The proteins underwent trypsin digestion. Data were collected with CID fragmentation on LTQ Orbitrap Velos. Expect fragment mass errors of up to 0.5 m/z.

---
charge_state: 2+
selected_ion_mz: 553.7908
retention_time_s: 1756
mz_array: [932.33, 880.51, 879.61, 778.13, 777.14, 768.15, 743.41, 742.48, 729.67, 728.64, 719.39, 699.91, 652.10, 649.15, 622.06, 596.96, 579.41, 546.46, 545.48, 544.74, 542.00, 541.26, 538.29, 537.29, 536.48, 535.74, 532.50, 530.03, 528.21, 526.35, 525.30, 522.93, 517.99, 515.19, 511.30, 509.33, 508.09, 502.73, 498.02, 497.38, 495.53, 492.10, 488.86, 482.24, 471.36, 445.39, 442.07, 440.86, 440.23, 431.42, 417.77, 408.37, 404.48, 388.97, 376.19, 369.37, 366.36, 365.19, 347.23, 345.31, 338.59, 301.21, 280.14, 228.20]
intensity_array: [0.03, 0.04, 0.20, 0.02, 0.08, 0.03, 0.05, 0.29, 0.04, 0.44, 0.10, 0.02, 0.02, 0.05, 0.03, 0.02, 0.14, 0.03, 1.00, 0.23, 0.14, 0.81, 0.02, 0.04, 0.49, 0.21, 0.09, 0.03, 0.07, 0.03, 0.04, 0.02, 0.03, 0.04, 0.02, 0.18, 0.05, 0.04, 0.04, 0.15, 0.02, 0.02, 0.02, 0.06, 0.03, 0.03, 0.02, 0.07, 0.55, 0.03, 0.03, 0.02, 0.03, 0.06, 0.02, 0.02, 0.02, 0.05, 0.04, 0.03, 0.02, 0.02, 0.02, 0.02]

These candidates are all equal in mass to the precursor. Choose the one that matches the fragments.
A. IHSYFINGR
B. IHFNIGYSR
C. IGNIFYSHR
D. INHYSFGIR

D
Matched ions (b and y): 3 for A, 3 for B, 3 for C and 11 for D.

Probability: 0.99
Fragment assignments:
440.23  y7++
742.48  y6
544.74  precursor-H2O++
879.61  y7
497.38  y8++
579.41  y5
528.21  b4
743.41  y6 isotope
365.19  b3
347.23  b3-H2O
880.51  y7 isotope
345.31  y3
511.30  b4-NH3